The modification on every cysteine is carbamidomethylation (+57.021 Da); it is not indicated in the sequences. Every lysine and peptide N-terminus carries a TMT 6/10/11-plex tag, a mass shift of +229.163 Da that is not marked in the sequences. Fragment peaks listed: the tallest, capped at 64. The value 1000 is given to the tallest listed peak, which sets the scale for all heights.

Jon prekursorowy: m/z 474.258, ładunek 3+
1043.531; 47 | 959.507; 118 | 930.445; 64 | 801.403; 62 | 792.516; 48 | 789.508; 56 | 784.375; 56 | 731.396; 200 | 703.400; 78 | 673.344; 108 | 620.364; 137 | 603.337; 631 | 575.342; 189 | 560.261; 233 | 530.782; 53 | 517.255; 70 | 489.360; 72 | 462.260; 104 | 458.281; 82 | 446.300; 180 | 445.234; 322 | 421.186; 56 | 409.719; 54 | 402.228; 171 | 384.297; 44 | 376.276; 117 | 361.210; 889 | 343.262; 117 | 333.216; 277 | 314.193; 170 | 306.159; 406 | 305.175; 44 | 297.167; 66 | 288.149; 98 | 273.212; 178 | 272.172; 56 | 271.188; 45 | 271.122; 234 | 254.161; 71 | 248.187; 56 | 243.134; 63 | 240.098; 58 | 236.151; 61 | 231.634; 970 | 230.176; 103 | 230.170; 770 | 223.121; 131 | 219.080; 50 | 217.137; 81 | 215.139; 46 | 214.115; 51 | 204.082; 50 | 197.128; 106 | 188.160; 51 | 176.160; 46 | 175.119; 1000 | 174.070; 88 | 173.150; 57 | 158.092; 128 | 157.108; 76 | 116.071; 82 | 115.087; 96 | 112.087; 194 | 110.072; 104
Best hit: MLEQLDMRR - 99%
Molecular formula: C56[13C]4H106N17[15N]O17S2
Matched intensity: 69%
Order not fixed by the main ion series: L2-E3, L5-D6, M7-R8
Interpreted peaks: {"imm. R-NH3": 112.087, "y1-H2O": 157.108, "y1-NH3": 158.092, "y1": 175.119, "internal-LE-CO": 215.139, "y3-NH3²⁺": 223.121, "cleaved tag": 230.170, "y3²⁺": 231.634, "internal-LE": 243.134, "internal-MR": 288.149, "y2-NH3": 314.193, "a1": 333.216, "b1": 361.210, "y6²⁺": 409.719, "y3-NH3": 445.234, "a2": 446.300, "y3": 462.260, "y8²⁺": 530.782, "y4-NH3": 560.261, "a3": 575.342, "b3": 603.337, "y5-NH3": 673.344, "a4": 703.400, "b4": 731.396, "y6-NH3": 801.403, "y7-NH3": 930.445, "b6": 959.507, "y8-NH3": 1043.531}

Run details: Sample from Homo sapiens. Conditions of this sample: run type: fraction series; material: cells; fraction: 5. Cleavage enzyme: trypsin. Instrument: Q Exactive HF; fragmentation: HCD.